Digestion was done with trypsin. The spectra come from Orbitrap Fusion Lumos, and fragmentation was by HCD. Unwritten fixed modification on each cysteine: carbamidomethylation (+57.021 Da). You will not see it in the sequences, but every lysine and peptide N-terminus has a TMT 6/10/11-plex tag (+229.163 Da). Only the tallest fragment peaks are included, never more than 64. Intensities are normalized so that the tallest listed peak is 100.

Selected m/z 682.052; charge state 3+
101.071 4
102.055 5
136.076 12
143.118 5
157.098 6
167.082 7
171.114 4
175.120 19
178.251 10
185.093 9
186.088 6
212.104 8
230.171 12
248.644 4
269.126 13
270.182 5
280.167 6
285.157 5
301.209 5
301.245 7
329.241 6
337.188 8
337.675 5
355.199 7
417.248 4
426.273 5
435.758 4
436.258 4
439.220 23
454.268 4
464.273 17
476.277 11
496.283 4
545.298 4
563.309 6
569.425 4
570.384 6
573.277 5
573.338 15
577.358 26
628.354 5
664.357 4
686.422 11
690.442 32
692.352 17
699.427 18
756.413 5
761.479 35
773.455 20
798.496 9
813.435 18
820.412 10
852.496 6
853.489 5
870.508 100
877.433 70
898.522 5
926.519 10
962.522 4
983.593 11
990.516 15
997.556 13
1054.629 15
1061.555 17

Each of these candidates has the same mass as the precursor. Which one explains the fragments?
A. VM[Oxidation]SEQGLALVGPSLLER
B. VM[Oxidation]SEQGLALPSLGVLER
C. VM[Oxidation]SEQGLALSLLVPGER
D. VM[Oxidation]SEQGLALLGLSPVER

Candidate B, VM[Oxidation]SEQGLALPSLGVLER. Ion matches (b and y): 14 for A, 17 for B, 13 for C and 13 for D.

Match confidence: 0.99
Fragment annotation:
ion	m/z
y8+	870.508
b6+	877.433
y7+	773.455
y1+	175.120
b6-CH4SO+	813.435
b4+	692.352
b8+	1061.555
y5+	573.338
y10+	1054.629
b7+	990.516
b8-CH4SO+	997.556
whole tag	230.171
y9+	983.593
y6+	686.422
b2+	476.277
b7-CH4SO+	926.519
b5+	820.412
internal PS	185.093
internal PS-H2O	167.082
a1+	301.245
internal PSLG	355.199
b1+	329.241
internal QG	186.088
y8-H2O+	852.496
internal GV	157.098
b3+	563.309
b4-CH4SO+	628.354
y8-NH3+	853.489
E immonium	102.055
b5-CH4SO+	756.413
internal LGV	270.182
internal GL-CO	143.118
internal PSLGV	454.268
Q immonium	101.071
internal GL	171.114
y8++ isotope	436.258
y8++	435.758
b3-H2O+	545.298
a7+	962.522
y3+	417.248
a4+	664.357